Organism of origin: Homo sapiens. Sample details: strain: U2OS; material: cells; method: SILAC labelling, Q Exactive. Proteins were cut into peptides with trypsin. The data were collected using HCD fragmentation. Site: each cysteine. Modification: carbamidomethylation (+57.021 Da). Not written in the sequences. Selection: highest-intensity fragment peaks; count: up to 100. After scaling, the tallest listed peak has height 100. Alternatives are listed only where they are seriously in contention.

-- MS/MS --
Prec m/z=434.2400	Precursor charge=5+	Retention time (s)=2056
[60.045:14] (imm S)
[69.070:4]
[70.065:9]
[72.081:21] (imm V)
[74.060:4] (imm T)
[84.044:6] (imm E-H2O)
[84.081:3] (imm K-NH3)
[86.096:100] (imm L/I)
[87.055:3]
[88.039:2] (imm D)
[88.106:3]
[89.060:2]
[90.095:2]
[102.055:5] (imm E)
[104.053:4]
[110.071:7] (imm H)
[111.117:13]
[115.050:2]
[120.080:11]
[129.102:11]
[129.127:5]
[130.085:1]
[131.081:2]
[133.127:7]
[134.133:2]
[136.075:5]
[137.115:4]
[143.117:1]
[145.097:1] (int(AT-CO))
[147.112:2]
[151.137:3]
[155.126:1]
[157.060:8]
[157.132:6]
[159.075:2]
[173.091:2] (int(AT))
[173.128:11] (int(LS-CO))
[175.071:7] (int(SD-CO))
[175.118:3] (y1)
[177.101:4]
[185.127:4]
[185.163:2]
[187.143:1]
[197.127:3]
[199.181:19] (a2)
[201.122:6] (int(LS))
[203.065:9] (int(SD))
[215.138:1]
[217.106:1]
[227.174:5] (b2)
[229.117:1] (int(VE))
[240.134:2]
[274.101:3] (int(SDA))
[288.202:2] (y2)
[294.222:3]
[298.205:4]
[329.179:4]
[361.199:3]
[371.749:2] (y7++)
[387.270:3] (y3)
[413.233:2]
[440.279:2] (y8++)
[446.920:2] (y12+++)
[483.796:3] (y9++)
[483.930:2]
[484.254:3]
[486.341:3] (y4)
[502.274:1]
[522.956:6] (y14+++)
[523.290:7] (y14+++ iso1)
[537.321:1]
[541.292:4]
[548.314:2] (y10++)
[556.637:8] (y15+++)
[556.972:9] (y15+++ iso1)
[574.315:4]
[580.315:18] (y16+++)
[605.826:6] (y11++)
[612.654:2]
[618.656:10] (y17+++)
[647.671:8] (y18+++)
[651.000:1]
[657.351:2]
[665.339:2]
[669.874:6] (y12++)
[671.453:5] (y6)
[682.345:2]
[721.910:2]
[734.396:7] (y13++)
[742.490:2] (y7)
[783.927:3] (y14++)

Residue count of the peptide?
20 residues in total.

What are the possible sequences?
LLSDATVEKDESHAGKVVLR
Reliability: near certain

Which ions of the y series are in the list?
y1, y2, y3, y4, y6, y7, y8, y9, y10, y11, y12, y13, y14, y15, y16, y17 and y18.

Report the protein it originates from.
Protein FAM50A (FAM50A, Q14320), residues 290 to 309.

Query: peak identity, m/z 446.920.
The ion y12+++ gives the peak at m/z 446.920; it corresponds to the last 12 residues (KDESHAGKVVLR), charge 3+.